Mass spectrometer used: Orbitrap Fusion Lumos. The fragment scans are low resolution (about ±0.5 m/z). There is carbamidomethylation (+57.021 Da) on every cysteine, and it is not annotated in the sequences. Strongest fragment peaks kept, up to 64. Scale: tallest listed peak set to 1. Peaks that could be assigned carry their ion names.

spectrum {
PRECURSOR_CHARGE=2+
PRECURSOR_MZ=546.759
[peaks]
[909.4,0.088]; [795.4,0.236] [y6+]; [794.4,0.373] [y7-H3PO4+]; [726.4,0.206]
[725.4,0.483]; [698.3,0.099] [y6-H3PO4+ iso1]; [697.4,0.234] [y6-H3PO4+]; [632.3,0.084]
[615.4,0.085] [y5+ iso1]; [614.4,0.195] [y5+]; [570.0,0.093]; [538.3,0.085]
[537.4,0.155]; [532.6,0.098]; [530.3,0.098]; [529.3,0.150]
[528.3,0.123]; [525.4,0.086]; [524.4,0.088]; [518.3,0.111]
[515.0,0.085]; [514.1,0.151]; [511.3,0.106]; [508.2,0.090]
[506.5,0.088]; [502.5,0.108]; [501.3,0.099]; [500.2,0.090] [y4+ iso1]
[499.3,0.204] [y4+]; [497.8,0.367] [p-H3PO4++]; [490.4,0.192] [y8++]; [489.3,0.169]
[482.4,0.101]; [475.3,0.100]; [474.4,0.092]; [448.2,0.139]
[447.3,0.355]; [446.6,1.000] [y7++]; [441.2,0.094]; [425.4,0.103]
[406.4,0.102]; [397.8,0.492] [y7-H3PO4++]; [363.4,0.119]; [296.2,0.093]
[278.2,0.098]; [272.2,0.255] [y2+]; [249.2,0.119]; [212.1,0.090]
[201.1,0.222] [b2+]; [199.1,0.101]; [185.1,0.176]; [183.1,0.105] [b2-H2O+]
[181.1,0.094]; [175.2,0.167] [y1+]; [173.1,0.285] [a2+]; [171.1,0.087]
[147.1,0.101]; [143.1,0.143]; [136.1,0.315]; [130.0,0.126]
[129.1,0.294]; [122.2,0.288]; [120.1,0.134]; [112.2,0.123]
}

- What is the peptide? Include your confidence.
  LSPT(ph)DNLPR
How sure: 95%
Alternatives: none

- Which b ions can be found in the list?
  b2.

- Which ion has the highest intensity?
  Peak at m/z 446.6, assigned y7++: the last 7 residues (PTDNLPR), charge 2+.

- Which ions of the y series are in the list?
  y1, y2, y4, y5, y6, y7 and y8.

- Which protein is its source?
  2',3'-cyclic-nucleotide 3'-phosphodiesterase (CNP, P09543), residues 317 to 325.